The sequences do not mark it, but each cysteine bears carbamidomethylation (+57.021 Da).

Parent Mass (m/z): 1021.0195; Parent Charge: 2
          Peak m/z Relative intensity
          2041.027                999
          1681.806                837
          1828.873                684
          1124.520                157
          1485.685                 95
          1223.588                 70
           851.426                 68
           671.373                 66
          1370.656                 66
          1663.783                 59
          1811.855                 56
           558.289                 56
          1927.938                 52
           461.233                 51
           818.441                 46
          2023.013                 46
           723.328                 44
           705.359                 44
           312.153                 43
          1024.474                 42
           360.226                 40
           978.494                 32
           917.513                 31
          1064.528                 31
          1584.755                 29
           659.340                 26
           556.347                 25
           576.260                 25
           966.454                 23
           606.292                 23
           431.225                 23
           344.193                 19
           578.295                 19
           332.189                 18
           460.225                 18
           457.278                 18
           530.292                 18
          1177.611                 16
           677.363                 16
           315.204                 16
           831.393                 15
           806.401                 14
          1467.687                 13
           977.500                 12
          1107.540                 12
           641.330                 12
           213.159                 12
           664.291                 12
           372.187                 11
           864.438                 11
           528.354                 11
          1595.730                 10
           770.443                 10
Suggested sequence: IVFPVDFVTGDKFDENAK (0.99)
Molecular formula: C95H141N21O29 | Monoisotopic mass: 2040.0204 Da | Error: +2.0 ppm | Bonds covered: 14 of 17 | Observed mass: 2040.024 Da
Peak identities:
precursor: 2041.027
y15: 1681.806
y16: 1828.873
y10: 1124.520
y13: 1485.685
y11: 1223.588
y7: 851.426
b6: 671.373
y12: 1370.656
y15-H2O: 1663.783
y16-NH3: 1811.855
int. PVDFV: 558.289
y17: 1927.938
y4: 461.233
b7: 818.441
y6: 723.328
int. PVD: 312.153
b3: 360.226
b8: 917.513
y14: 1584.755
int. PVDFVT: 659.340
b5: 556.347
y5: 576.260
y8: 966.454
y3: 332.189
b4: 457.278
y13-H2O: 1467.687
b2: 213.159
a5: 528.354

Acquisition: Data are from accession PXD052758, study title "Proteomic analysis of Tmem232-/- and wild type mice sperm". Sample organism: Mus musculus. Peptides were generated by digestion with trypsin. Acquisition instrument: timsTOF Pro. Fragment peaks have been charge-reduced to 1+ wherever their charge could be determined.